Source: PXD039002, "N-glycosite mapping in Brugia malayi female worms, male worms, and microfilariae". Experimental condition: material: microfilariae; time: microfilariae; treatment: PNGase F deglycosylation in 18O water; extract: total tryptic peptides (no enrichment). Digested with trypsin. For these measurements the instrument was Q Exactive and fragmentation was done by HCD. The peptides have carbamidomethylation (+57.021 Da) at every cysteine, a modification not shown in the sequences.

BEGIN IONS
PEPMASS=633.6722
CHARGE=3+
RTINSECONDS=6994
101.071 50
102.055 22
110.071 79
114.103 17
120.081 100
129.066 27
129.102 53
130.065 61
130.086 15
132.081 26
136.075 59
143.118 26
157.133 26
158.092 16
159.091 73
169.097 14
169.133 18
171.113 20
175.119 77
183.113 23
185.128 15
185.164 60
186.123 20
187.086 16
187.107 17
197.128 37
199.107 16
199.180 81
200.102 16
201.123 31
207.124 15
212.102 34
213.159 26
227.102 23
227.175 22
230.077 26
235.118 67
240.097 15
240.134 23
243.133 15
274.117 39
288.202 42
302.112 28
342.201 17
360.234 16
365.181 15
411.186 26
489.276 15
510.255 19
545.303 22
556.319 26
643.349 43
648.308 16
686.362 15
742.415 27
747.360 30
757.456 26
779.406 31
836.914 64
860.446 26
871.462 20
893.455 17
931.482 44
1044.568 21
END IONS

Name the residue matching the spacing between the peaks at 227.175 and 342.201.
For a gap of 115.026, the match is aspartate (D), with residue mass 115.027.

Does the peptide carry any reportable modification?
No, nothing to report.

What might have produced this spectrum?
LLDWAQQLAIEEEGKR, probability 99%

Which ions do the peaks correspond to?
y1+ = 175.119 | y3+ = 360.234 | y4+ = 489.276 | y6+ = 747.360 | y7+ = 860.446 | y8+ = 931.482 | y9+ = 1044.568 | y12++ = 686.362 | y13++ = 779.406 | y14++ = 836.914 | y15++ = 893.455 | b2+ = 227.175 | b3+ = 342.201 | y1-NH3+ = 158.092 | y6-H2O++ = 365.181 | a2+ = 199.180 | Q immonium = 101.071 | E immonium = 102.055 | W immonium = 159.091

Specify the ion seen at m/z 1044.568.
m/z 1044.568 is y9+: the last 9 residues (LAIEEEGKR), charge 1+.

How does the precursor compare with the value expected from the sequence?
The deviation from the calculated m/z of 633.6705 is +2.6 ppm.